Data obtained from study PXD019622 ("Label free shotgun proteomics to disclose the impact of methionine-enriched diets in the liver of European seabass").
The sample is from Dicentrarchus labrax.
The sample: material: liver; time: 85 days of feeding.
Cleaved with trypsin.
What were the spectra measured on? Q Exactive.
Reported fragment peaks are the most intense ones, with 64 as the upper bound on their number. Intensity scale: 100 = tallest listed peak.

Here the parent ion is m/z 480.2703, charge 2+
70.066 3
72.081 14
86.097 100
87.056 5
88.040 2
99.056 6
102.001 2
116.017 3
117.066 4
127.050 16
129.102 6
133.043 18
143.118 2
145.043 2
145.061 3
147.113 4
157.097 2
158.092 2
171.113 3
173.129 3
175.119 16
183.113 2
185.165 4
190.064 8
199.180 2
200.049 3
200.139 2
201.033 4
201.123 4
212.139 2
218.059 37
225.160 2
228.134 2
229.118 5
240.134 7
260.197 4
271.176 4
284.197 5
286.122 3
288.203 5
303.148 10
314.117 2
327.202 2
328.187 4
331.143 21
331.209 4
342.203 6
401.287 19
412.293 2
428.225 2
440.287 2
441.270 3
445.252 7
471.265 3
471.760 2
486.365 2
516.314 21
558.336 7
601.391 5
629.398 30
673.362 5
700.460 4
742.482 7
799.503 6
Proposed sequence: C[Carbamidomethyl]GILDILR 99%
PTMs: carbamidomethylation on C1
Error: -1.0 ppm
Cleavages seen: 7 of 7
Residues the ladder does not order: none
Annotation:
70.066 3 ?
72.081 14 ?
86.097 100 immonium L/I
87.056 5 ?
88.040 2 immonium D
99.056 6 ?
102.001 2 ?
116.017 3 ?
117.066 4 ?
127.050 16 ?
129.102 6 ?
133.043 18 a1
143.118 2 internal GI-CO
145.043 2 ?
145.061 3 ?
147.113 4 ?
157.097 2 ?
158.092 2 y1-NH3
171.113 3 internal GI
173.129 3 ?
175.119 16 y1
183.113 2 ?
185.165 4 ?
190.064 8 a2
199.180 2 ?
200.049 3 b2-H2O
200.139 2 ?
201.033 4 ?
201.123 4 internal LD-CO
212.139 2 ?
218.059 37 b2
225.160 2 ?
228.134 2 ?
229.118 5 internal LD
240.134 7 ?
260.197 4 ?
271.176 4 y2-NH3
284.197 5 internal GIL
286.122 3 ?
288.203 5 y2
303.148 10 a3
314.117 2 ?
327.202 2 ?
328.187 4 ?
331.143 21 b3
331.209 4 ?
342.203 6 internal ILD
401.287 19 y3
412.293 2 ?
428.225 2 ?
440.287 2 ?
441.270 3 ?
445.252 7 ?
471.265 3 p-H2O^2
471.760 2 p-NH3^2
486.365 2 ?
516.314 21 y4
558.336 7 ?
601.391 5 ?
629.398 30 y5
673.362 5 ?
700.460 4 ?
742.482 7 y6
799.503 6 y7